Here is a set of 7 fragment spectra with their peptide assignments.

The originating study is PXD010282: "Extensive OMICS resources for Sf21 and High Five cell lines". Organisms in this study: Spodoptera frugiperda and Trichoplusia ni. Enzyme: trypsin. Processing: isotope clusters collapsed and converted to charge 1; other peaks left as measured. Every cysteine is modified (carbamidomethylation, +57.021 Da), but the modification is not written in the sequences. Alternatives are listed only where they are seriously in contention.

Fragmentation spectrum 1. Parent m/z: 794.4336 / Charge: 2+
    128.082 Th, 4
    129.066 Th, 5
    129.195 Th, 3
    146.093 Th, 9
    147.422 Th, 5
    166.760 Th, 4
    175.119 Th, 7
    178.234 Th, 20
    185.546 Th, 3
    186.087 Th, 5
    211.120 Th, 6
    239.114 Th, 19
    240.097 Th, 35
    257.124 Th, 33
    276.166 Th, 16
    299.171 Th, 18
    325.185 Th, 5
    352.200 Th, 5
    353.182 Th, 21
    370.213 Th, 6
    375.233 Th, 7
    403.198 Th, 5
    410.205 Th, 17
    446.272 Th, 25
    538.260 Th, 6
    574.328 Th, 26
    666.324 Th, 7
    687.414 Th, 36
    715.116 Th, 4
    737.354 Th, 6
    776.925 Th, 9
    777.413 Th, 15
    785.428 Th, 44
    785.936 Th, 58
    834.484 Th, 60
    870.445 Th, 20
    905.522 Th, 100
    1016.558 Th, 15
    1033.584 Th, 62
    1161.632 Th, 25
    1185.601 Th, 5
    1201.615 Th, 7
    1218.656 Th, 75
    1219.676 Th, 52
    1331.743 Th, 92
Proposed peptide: QQLGQQAFLQAVTR
Confidence: high, 99%
Chemical formula: C69H114N22O21; Observed mass: 1586.853 Da
Fragment annotation:
    128.082 Th, 4 [?]
    129.066 Th, 5 [?]
    129.195 Th, 3 [?]
    146.093 Th, 9 [?]
    147.422 Th, 5 [?]
    166.760 Th, 4 [?]
    175.119 Th, 7 [y1]
    178.234 Th, 20 [?]
    185.546 Th, 3 [?]
    186.087 Th, 5 [internal-GQ]
    211.120 Th, 6 [?]
    239.114 Th, 19 [b2-H2O]
    240.097 Th, 35 [b2-NH3]
    257.124 Th, 33 [b2]
    276.166 Th, 16 [y2]
    299.171 Th, 18 [internal-QLG]
    325.185 Th, 5 [?]
    352.200 Th, 5 [b3-H2O]
    353.182 Th, 21 [b3-NH3]
    370.213 Th, 6 [b3]
    375.233 Th, 7 [y3]
    403.198 Th, 5 [?]
    410.205 Th, 17 [b4-NH3]
    446.272 Th, 25 [y4]
    538.260 Th, 6 [b5-NH3]
    574.328 Th, 26 [y5]
    666.324 Th, 7 [b6-NH3]
    687.414 Th, 36 [y6]
    715.116 Th, 4 [?]
    737.354 Th, 6 [b7-NH3]
    776.925 Th, 9 [?]
    777.413 Th, 15 [?]
    785.428 Th, 44 [precursor-H2O 2+]
    785.936 Th, 58 [precursor-H2O 2+ iso1]
    834.484 Th, 60 [y7]
    870.445 Th, 20 [?]
    905.522 Th, 100 [y8]
    1016.558 Th, 15 [y9-NH3]
    1033.584 Th, 62 [y9]
    1161.632 Th, 25 [y10]
    1185.601 Th, 5 [?]
    1201.615 Th, 7 [?]
    1218.656 Th, 75 [y11]
    1219.676 Th, 52 [?]
    1331.743 Th, 92 [y12]

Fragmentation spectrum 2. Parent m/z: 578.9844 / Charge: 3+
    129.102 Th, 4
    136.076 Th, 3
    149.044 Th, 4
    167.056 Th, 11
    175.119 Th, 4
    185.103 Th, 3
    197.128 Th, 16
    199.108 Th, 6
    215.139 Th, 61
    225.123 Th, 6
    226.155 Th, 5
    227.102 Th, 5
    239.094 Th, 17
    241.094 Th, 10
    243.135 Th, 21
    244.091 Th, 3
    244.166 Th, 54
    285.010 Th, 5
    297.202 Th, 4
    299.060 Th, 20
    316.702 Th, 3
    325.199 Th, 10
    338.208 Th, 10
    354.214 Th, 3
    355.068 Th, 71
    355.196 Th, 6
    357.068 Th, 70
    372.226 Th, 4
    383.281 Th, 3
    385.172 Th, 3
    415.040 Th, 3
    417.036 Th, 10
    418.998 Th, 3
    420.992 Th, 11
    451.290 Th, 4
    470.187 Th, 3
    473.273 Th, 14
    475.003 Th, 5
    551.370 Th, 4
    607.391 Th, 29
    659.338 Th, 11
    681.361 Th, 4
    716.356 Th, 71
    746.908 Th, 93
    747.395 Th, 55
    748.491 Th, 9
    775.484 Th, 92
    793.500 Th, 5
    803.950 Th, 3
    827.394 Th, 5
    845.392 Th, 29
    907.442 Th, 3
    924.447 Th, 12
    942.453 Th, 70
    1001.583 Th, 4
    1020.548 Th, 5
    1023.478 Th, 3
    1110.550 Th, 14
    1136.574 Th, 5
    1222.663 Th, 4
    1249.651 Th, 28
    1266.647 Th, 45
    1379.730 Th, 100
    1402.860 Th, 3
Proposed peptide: ELLIRPAPEGGETQPK
Confidence: high, 99%
Chemical formula: C76H127N21O25; Observed mass: 1733.931 Da
Fragment annotation:
    129.102 Th, 4 [y1-H2O]
    136.076 Th, 3 [?]
    149.044 Th, 4 [?]
    167.056 Th, 11 [?]
    175.119 Th, 4 [?]
    185.103 Th, 3 [?]
    197.128 Th, 16 [?]
    199.108 Th, 6 [internal-PE-CO]
    215.139 Th, 61 [a2]
    225.123 Th, 6 [b2-H2O]
    226.155 Th, 5 [y2-H2O]
    227.102 Th, 5 [internal-PE]
    239.094 Th, 17 [?]
    241.094 Th, 10 [?]
    243.135 Th, 21 [b2]
    244.091 Th, 3 [?]
    244.166 Th, 54 [y2]
    285.010 Th, 5 [?]
    297.202 Th, 4 [?]
    299.060 Th, 20 [?]
    316.702 Th, 3 [?]
    325.199 Th, 10 [internal-RPA]
    338.208 Th, 10 [b3-H2O]
    354.214 Th, 3 [y3-H2O]
    355.068 Th, 71 [?]
    355.196 Th, 6 [y3-NH3]
    357.068 Th, 70 [?]
    372.226 Th, 4 [y3]
    383.281 Th, 3 [?]
    385.172 Th, 3 [?]
    415.040 Th, 3 [?]
    417.036 Th, 10 [?]
    418.998 Th, 3 [?]
    420.992 Th, 11 [?]
    451.290 Th, 4 [b4-H2O]
    470.187 Th, 3 [internal-PEGGE]
    473.273 Th, 14 [y4]
    475.003 Th, 5 [?]
    551.370 Th, 4 [?]
    607.391 Th, 29 [b5-H2O]
    659.338 Th, 11 [y6]
    681.361 Th, 4 [y13-H2O 2+]
    716.356 Th, 71 [y7]
    746.908 Th, 93 [y14 2+]
    747.395 Th, 55 [?]
    748.491 Th, 9 [?]
    775.484 Th, 92 [b7-H2O]
    793.500 Th, 5 [b7]
    803.950 Th, 3 [?]
    827.394 Th, 5 [y8-H2O]
    845.392 Th, 29 [y8]
    907.442 Th, 3 [?]
    924.447 Th, 12 [y9-H2O]
    942.453 Th, 70 [y9]
    1001.583 Th, 4 [b9-H2O]
    1020.548 Th, 5 [?]
    1023.478 Th, 3 [?]
    1110.550 Th, 14 [y11]
    1136.574 Th, 5 [?]
    1222.663 Th, 4 [?]
    1249.651 Th, 28 [?]
    1266.647 Th, 45 [y12]
    1379.730 Th, 100 [y13]
    1402.860 Th, 3 [?]

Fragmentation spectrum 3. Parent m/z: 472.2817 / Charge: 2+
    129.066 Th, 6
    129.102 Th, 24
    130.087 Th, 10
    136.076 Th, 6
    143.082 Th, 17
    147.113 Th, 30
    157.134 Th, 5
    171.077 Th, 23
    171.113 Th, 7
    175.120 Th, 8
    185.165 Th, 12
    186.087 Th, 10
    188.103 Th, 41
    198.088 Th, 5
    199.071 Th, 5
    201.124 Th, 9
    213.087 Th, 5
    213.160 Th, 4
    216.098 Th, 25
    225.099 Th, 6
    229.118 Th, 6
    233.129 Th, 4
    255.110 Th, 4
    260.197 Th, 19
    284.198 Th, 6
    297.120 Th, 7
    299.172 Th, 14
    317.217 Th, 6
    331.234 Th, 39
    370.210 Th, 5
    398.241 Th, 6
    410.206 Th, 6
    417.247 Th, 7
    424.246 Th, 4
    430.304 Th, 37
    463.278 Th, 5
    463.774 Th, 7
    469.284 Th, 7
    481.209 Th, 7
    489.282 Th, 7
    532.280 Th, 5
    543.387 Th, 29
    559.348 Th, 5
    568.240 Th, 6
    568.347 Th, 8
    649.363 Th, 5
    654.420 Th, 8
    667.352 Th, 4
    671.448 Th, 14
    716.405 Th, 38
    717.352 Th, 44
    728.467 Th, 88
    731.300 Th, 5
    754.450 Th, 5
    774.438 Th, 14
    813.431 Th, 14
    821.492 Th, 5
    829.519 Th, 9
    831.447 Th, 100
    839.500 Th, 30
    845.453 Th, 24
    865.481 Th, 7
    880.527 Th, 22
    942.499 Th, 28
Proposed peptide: NTGQLVALK
Confidence: high, 99%
Chemical formula: C41H74N12O13; Observed mass: 942.549 Da
Fragment annotation:
    129.066 Th, 6 [?]
    129.102 Th, 24 [y1-H2O]
    130.087 Th, 10 [y1-NH3]
    136.076 Th, 6 [?]
    143.082 Th, 17 [?]
    147.113 Th, 30 [y1]
    157.134 Th, 5 [?]
    171.077 Th, 23 [?]
    171.113 Th, 7 [?]
    175.120 Th, 8 [?]
    185.165 Th, 12 [?]
    186.087 Th, 10 [?]
    188.103 Th, 41 [a2]
    198.088 Th, 5 [b2-H2O]
    199.071 Th, 5 [b2-NH3]
    201.124 Th, 9 [?]
    213.087 Th, 5 [?]
    213.160 Th, 4 [?]
    216.098 Th, 25 [b2]
    225.099 Th, 6 [?]
    229.118 Th, 6 [?]
    233.129 Th, 4 [?]
    255.110 Th, 4 [b3-H2O]
    260.197 Th, 19 [y2]
    284.198 Th, 6 [internal-LVA]
    297.120 Th, 7 [?]
    299.172 Th, 14 [internal-GQL]
    317.217 Th, 6 [?]
    331.234 Th, 39 [y3]
    370.210 Th, 5 [?]
    398.241 Th, 6 [internal-GQLV]
    410.206 Th, 6 [?]
    417.247 Th, 7 [?]
    424.246 Th, 4 [?]
    430.304 Th, 37 [y4]
    463.278 Th, 5 [precursor-H2O 2+]
    463.774 Th, 7 [precursor-NH3 2+]
    469.284 Th, 7 [?]
    481.209 Th, 7 [?]
    489.282 Th, 7 [?]
    532.280 Th, 5 [?]
    543.387 Th, 29 [y5]
    559.348 Th, 5 [?]
    568.240 Th, 6 [?]
    568.347 Th, 8 [?]
    649.363 Th, 5 [?]
    654.420 Th, 8 [y6-NH3]
    667.352 Th, 4 [?]
    671.448 Th, 14 [y6]
    716.405 Th, 38 [?]
    717.352 Th, 44 [?]
    728.467 Th, 88 [y7]
    731.300 Th, 5 [?]
    754.450 Th, 5 [?]
    774.438 Th, 14 [?]
    813.431 Th, 14 [?]
    821.492 Th, 5 [?]
    829.519 Th, 9 [y8]
    831.447 Th, 100 [?]
    839.500 Th, 30 [?]
    845.453 Th, 24 [?]
    865.481 Th, 7 [?]
    880.527 Th, 22 [?]
    942.499 Th, 28 [?]

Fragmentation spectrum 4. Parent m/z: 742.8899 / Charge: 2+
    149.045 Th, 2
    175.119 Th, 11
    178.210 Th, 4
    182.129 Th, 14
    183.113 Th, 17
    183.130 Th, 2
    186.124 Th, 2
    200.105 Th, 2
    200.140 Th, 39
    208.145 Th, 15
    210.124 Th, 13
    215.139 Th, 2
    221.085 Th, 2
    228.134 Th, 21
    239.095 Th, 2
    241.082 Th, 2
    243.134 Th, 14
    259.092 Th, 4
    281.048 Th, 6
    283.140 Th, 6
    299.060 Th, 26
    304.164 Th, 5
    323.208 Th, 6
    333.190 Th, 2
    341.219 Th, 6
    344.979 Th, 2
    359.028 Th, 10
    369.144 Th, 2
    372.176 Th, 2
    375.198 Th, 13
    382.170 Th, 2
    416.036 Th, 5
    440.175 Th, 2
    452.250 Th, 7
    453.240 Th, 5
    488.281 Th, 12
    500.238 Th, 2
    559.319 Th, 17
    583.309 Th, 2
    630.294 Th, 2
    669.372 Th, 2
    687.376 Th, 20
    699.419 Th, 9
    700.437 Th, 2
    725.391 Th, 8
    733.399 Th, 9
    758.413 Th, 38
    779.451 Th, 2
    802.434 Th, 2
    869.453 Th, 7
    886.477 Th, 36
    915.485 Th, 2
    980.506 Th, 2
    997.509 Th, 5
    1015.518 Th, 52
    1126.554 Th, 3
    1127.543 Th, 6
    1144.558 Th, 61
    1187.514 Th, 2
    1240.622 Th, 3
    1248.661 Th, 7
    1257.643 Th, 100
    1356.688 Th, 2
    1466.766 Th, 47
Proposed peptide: QVLEEQAQALAER
Confidence: high, 99%
Chemical formula: C62H105N19O23; Observed mass: 1483.765 Da
Fragment annotation:
    149.045 Th, 2 [?]
    175.119 Th, 11 [y1]
    178.210 Th, 4 [?]
    182.129 Th, 14 [?]
    183.113 Th, 17 [?]
    183.130 Th, 2 [?]
    186.124 Th, 2 [?]
    200.105 Th, 2 [?]
    200.140 Th, 39 [a2]
    208.145 Th, 15 [?]
    210.124 Th, 13 [b2-H2O]
    215.139 Th, 2 [internal-LE-CO]
    221.085 Th, 2 [?]
    228.134 Th, 21 [b2]
    239.095 Th, 2 [?]
    241.082 Th, 2 [internal-EE-H2O]
    243.134 Th, 14 [internal-LE]
    259.092 Th, 4 [internal-EE]
    281.048 Th, 6 [?]
    283.140 Th, 6 [?]
    299.060 Th, 26 [?]
    304.164 Th, 5 [y2]
    323.208 Th, 6 [b3-H2O]
    333.190 Th, 2 [?]
    341.219 Th, 6 [b3]
    344.979 Th, 2 [?]
    359.028 Th, 10 [?]
    369.144 Th, 2 [?]
    372.176 Th, 2 [internal-LEE]
    375.198 Th, 13 [y3]
    382.170 Th, 2 [?]
    416.036 Th, 5 [?]
    440.175 Th, 2 [?]
    452.250 Th, 7 [b4-H2O]
    453.240 Th, 5 [b4-NH3]
    488.281 Th, 12 [y4]
    500.238 Th, 2 [internal-LEEQ]
    559.319 Th, 17 [y5]
    583.309 Th, 2 [?]
    630.294 Th, 2 [?]
    669.372 Th, 2 [y6-H2O]
    687.376 Th, 20 [y6]
    699.419 Th, 9 [?]
    700.437 Th, 2 [?]
    725.391 Th, 8 [?]
    733.399 Th, 9 [?]
    758.413 Th, 38 [y7]
    779.451 Th, 2 [?]
    802.434 Th, 2 [?]
    869.453 Th, 7 [y8-NH3]
    886.477 Th, 36 [y8]
    915.485 Th, 2 [?]
    980.506 Th, 2 [?]
    997.509 Th, 5 [b9]
    1015.518 Th, 52 [y9]
    1126.554 Th, 3 [y10-H2O]
    1127.543 Th, 6 [y10-NH3]
    1144.558 Th, 61 [y10]
    1187.514 Th, 2 [?]
    1240.622 Th, 3 [y11-NH3]
    1248.661 Th, 7 [?]
    1257.643 Th, 100 [y11]
    1356.688 Th, 2 [?]
    1466.766 Th, 47 [?]

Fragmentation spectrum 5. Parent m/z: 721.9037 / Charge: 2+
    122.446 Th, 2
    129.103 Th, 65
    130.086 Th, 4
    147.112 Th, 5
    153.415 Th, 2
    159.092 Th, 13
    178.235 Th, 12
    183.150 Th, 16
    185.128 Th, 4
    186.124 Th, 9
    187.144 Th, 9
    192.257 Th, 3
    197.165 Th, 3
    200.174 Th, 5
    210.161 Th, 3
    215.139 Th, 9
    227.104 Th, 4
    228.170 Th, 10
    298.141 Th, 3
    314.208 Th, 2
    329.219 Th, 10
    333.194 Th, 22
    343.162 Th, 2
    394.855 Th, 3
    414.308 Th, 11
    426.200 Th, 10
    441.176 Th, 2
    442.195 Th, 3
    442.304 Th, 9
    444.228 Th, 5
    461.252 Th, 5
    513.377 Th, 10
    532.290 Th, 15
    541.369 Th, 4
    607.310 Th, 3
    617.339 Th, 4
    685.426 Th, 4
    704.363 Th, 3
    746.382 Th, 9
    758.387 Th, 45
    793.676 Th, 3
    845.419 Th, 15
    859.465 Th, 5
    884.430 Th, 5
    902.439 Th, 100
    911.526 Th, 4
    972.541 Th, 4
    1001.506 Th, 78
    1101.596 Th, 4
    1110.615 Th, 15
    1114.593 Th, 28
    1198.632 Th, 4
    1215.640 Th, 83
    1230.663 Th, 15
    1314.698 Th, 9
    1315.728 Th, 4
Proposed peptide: KVTIVGSPEAQWK
Confidence: high, 99%
Chemical formula: C66H107N17O19; Observed mass: 1441.793 Da
Fragment annotation:
    122.446 Th, 2 [?]
    129.103 Th, 65 [y1-H2O]
    130.086 Th, 4 [y1-NH3]
    147.112 Th, 5 [y1]
    153.415 Th, 2 [?]
    159.092 Th, 13 [imm W]
    178.235 Th, 12 [?]
    183.150 Th, 16 [?]
    185.128 Th, 4 [?]
    186.124 Th, 9 [?]
    187.144 Th, 9 [internal-TI-CO]
    192.257 Th, 3 [?]
    197.165 Th, 3 [?]
    200.174 Th, 5 [a2]
    210.161 Th, 3 [b2-H2O]
    215.139 Th, 9 [internal-TI]
    227.104 Th, 4 [internal-PE]
    228.170 Th, 10 [b2]
    298.141 Th, 3 [internal-PEA]
    314.208 Th, 2 [internal-VTI]
    329.219 Th, 10 [b3]
    333.194 Th, 22 [y2]
    343.162 Th, 2 [?]
    394.855 Th, 3 [?]
    414.308 Th, 11 [a4]
    426.200 Th, 10 [internal-PEAQ]
    441.176 Th, 2 [?]
    442.195 Th, 3 [?]
    442.304 Th, 9 [b4]
    444.228 Th, 5 [y3-NH3]
    461.252 Th, 5 [y3]
    513.377 Th, 10 [a5]
    532.290 Th, 15 [y4]
    541.369 Th, 4 [b5]
    607.310 Th, 3 [?]
    617.339 Th, 4 [?]
    685.426 Th, 4 [b7]
    704.363 Th, 3 [?]
    746.382 Th, 9 [?]
    758.387 Th, 45 [y6]
    793.676 Th, 3 [?]
    845.419 Th, 15 [y7]
    859.465 Th, 5 [?]
    884.430 Th, 5 [y8-H2O]
    902.439 Th, 100 [y8]
    911.526 Th, 4 [b9]
    972.541 Th, 4 [?]
    1001.506 Th, 78 [y9]
    1101.596 Th, 4 [?]
    1110.615 Th, 15 [b11]
    1114.593 Th, 28 [y10]
    1198.632 Th, 4 [?]
    1215.640 Th, 83 [y11]
    1230.663 Th, 15 [?]
    1314.698 Th, 9 [y12]
    1315.728 Th, 4 [?]

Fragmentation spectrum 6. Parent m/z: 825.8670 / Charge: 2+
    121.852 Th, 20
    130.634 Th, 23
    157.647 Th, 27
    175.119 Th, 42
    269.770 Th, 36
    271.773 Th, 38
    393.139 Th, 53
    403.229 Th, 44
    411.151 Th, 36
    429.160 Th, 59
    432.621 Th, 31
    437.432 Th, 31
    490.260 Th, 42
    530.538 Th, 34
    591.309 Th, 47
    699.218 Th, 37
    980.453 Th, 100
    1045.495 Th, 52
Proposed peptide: [Gln->pyro-Glu]-QSTELENQM[Oxidation]TSVER
Confidence: fairly high, 90%
Chemical formula: C65H107N19O29S; Observed mass: 1649.719 Da
Fragment annotation:
    121.852 Th, 20 [?]
    130.634 Th, 23 [?]
    157.647 Th, 27 [?]
    175.119 Th, 42 [y1]
    269.770 Th, 36 [?]
    271.773 Th, 38 [?]
    393.139 Th, 53 [?]
    403.229 Th, 44 [y3]
    411.151 Th, 36 [b4-H2O]
    429.160 Th, 59 [b4]
    432.621 Th, 31 [?]
    437.432 Th, 31 [?]
    490.260 Th, 42 [y4]
    530.538 Th, 34 [?]
    591.309 Th, 47 [y5]
    699.218 Th, 37 [?]
    980.453 Th, 100 [y8]
    1045.495 Th, 52 [y9-CH4SO]

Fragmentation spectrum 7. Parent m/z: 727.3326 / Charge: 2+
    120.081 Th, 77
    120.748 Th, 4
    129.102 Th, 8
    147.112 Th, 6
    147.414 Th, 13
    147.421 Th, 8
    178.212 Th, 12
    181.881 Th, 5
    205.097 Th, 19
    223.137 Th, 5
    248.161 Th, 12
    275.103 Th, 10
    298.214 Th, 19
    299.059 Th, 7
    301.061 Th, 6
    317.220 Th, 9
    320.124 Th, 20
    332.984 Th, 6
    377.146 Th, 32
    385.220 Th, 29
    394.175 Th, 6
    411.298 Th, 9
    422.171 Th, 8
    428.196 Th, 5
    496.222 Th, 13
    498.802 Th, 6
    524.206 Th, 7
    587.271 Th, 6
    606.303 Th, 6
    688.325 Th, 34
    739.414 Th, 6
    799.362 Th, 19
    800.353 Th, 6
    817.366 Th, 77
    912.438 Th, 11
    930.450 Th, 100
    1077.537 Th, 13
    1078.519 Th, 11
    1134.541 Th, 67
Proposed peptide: DGFGFIETSDHTK
Confidence: high, 99%
Chemical formula: C64H92N16O23; Observed mass: 1452.651 Da
Fragment annotation:
    120.081 Th, 77 [imm F]
    120.748 Th, 4 [?]
    129.102 Th, 8 [y1-H2O]
    147.112 Th, 6 [y1]
    147.414 Th, 13 [?]
    147.421 Th, 8 [?]
    178.212 Th, 12 [?]
    181.881 Th, 5 [?]
    205.097 Th, 19 [internal-GF]
    223.137 Th, 5 [?]
    248.161 Th, 12 [y2]
    275.103 Th, 10 [?]
    298.214 Th, 19 [?]
    299.059 Th, 7 [?]
    301.061 Th, 6 [?]
    317.220 Th, 9 [?]
    320.124 Th, 20 [b3]
    332.984 Th, 6 [?]
    377.146 Th, 32 [b4]
    385.220 Th, 29 [y3]
    394.175 Th, 6 [?]
    411.298 Th, 9 [?]
    422.171 Th, 8 [?]
    428.196 Th, 5 [?]
    496.222 Th, 13 [a5]
    498.802 Th, 6 [?]
    524.206 Th, 7 [b5]
    587.271 Th, 6 [y5]
    606.303 Th, 6 [?]
    688.325 Th, 34 [y6]
    739.414 Th, 6 [?]
    799.362 Th, 19 [y7-H2O]
    800.353 Th, 6 [y7-NH3]
    817.366 Th, 77 [y7]
    912.438 Th, 11 [y8-H2O]
    930.450 Th, 100 [y8]
    1077.537 Th, 13 [y9]
    1078.519 Th, 11 [?]
    1134.541 Th, 67 [y10]